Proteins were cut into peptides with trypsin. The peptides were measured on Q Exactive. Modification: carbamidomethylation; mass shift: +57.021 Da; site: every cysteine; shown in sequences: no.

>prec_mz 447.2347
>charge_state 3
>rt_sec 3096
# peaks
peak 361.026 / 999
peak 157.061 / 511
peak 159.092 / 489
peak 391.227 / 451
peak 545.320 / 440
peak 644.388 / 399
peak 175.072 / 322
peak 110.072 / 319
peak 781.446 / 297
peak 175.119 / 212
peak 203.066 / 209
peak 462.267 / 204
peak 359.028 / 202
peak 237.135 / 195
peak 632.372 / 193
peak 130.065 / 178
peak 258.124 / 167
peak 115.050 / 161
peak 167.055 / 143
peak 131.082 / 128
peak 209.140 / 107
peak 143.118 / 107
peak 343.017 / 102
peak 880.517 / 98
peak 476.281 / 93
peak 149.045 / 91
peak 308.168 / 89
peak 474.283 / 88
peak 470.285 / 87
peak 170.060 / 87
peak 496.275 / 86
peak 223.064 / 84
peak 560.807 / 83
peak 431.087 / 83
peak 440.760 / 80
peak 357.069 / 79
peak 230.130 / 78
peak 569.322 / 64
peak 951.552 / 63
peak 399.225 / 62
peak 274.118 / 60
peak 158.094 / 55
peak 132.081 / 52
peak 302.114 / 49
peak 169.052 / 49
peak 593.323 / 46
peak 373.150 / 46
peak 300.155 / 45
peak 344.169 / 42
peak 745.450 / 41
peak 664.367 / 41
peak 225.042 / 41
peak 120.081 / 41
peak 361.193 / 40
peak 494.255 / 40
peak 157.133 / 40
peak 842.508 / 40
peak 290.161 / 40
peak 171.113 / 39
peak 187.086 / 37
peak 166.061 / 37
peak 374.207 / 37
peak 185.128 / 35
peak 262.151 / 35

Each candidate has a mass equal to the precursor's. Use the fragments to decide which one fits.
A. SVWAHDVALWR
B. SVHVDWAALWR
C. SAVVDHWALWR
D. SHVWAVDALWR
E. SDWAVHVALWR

SDWAVHVALWR, option E.

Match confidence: 99%
Explained peaks:
110.072,immonium H
143.118,int AV-CO
157.133,int AL-CO
158.094,y1-NH3+
159.092,immonium W
171.113,int AV
175.072,a2+
175.119,y1+
185.128,int AL
203.066,b2+
209.140,int VH-CO
230.130,int WA-CO
237.135,int VH
258.124,int WA
274.118,int DW-CO
302.114,int DW
344.169,y2-NH3+
373.150,int DWA
391.227,y6++
440.760,y7++
474.283,y3+
476.281,y8++
494.255,int WAVH
545.320,y4+
560.807,y9-NH3++
569.322,y9++
644.388,y5+
781.446,y6+
880.517,y7+
951.552,y8+